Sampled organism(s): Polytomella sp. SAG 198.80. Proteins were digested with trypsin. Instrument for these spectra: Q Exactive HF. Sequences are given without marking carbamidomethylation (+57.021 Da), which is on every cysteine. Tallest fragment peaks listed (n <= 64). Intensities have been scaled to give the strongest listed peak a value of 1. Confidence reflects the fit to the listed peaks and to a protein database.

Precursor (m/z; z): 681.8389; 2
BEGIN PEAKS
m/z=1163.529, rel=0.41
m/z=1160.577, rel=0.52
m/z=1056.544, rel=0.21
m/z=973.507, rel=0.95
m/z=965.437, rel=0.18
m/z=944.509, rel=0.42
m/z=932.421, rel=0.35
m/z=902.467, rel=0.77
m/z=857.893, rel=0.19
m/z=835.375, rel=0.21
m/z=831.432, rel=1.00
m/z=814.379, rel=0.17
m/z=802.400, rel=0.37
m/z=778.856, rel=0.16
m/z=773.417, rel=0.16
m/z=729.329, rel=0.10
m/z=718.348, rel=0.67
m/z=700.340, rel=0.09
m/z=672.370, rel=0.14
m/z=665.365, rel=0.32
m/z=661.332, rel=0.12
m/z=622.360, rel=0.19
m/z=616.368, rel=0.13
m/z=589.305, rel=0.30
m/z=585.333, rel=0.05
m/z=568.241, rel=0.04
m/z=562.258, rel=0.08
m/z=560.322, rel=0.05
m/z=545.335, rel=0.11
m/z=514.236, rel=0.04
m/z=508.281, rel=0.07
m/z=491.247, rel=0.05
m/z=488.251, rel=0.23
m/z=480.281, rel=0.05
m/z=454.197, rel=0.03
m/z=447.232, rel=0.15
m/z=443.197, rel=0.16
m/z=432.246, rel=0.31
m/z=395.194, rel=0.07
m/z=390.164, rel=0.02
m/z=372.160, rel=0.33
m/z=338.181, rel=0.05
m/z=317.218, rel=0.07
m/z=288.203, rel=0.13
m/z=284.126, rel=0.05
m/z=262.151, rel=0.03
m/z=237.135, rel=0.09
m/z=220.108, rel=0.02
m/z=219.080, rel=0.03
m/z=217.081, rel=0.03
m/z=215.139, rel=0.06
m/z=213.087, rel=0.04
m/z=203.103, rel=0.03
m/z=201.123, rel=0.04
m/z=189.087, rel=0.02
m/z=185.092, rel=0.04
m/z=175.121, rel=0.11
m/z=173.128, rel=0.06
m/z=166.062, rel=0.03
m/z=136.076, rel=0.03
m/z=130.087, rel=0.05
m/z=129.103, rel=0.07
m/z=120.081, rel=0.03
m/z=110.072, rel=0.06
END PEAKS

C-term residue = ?
R, that is, arginine.

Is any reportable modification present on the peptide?
Yes, oxidation on M3.

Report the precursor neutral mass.
Computed: 1361.663 Da. Method: (m/z − 1.00728) × 2.

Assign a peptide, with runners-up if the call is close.
ELM(+15.99)AAIETGQQR - 0.99

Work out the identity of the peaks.
y1+ +R = 175.121, y4+ +GQQ = 488.251, y5+ +T = 589.305, y6+ +E = 718.348, y7+ +I = 831.432, y8+ +A = 902.467, y9+ +A = 973.507, b3+ +ELM(+15.99) = 390.164, y6-H2O+ = 700.340, y10-CH4SO+ = 1056.544, b3-H2O+ = 372.160, b4-H2O+ = 443.197, b5-H2O+ = 514.236, a2+ = 215.139, M(+15.99)A internal = 219.080